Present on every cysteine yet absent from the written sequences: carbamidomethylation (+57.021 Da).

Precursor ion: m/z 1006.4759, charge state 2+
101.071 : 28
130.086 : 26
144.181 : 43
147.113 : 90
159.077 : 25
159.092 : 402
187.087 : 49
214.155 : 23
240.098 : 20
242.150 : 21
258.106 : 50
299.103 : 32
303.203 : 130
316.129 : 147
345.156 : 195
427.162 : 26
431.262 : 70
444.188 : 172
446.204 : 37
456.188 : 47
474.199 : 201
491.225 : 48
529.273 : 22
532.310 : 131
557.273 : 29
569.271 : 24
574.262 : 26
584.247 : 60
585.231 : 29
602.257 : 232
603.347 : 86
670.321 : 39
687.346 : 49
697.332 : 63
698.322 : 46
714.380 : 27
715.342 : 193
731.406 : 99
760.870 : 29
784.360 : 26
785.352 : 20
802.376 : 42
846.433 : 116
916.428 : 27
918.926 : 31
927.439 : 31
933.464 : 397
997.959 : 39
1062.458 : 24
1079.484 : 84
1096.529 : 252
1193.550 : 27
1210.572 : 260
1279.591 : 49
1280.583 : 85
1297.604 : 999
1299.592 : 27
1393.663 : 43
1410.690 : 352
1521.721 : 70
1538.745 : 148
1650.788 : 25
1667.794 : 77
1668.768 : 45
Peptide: SAWEQISNYSDQATQGVK, high
PTMs: none
Share of listed intensity explained: 92%
Bond coverage: 15 of 17
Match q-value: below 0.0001
Peak annotations:
101.071 : 28 [imm. Q]
130.086 : 26 [y1-NH3]
144.181 : 43 [n/a]
147.113 : 90 [y1]
159.077 : 25 [b2]
159.092 : 402 [imm. W]
187.087 : 49 [n/a]
214.155 : 23 [internal-QI-CO]
240.098 : 20 [n/a]
242.150 : 21 [internal-QI]
258.106 : 50 [n/a]
299.103 : 32 [n/a]
303.203 : 130 [y3]
316.129 : 147 [internal-WE]
345.156 : 195 [b3]
427.162 : 26 [n/a]
431.262 : 70 [y4]
444.188 : 172 [internal-WEQ]
446.204 : 37 [a4]
456.188 : 47 [b4-H2O]
474.199 : 201 [b4]
491.225 : 48 [n/a]
529.273 : 22 [n/a]
532.310 : 131 [y5]
557.273 : 29 [internal-WEQI]
569.271 : 24 [n/a]
574.262 : 26 [a5]
584.247 : 60 [b5-H2O]
585.231 : 29 [b5-NH3]
602.257 : 232 [b5]
603.347 : 86 [y6]
670.321 : 39 [n/a]
687.346 : 49 [a6]
697.332 : 63 [b6-H2O]
698.322 : 46 [b6-NH3]
714.380 : 27 [y7-NH3]
715.342 : 193 [b6]
731.406 : 99 [y7]
760.870 : 29 [y14-H2O(2+)]
784.360 : 26 [b7-H2O]
785.352 : 20 [b7-NH3]
802.376 : 42 [b7]
846.433 : 116 [y8]
916.428 : 27 [n/a]
918.926 : 31 [y16-NH3(2+)]
927.439 : 31 [y16(2+)]
933.464 : 397 [y9]
997.959 : 39 [p-NH3(2+)]
1062.458 : 24 [b9-NH3]
1079.484 : 84 [b9]
1096.529 : 252 [y10]
1193.550 : 27 [y11-NH3]
1210.572 : 260 [y11]
1279.591 : 49 [y12-H2O]
1280.583 : 85 [y12-NH3]
1297.604 : 999 [y12]
1299.592 : 27 [n/a]
1393.663 : 43 [y13-NH3]
1410.690 : 352 [y13]
1521.721 : 70 [y14-NH3]
1538.745 : 148 [y14]
1650.788 : 25 [n/a]
1667.794 : 77 [y15]
1668.768 : 45 [n/a]

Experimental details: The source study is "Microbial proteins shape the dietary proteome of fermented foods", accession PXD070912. Conditions of this sample: material: tempeh; extract: SDS lysate, S-Trap tryptic peptides. Digestion protease: trypsin. Spectra were acquired by HCD fragmentation; the instrument was Orbitrap Exploris 480.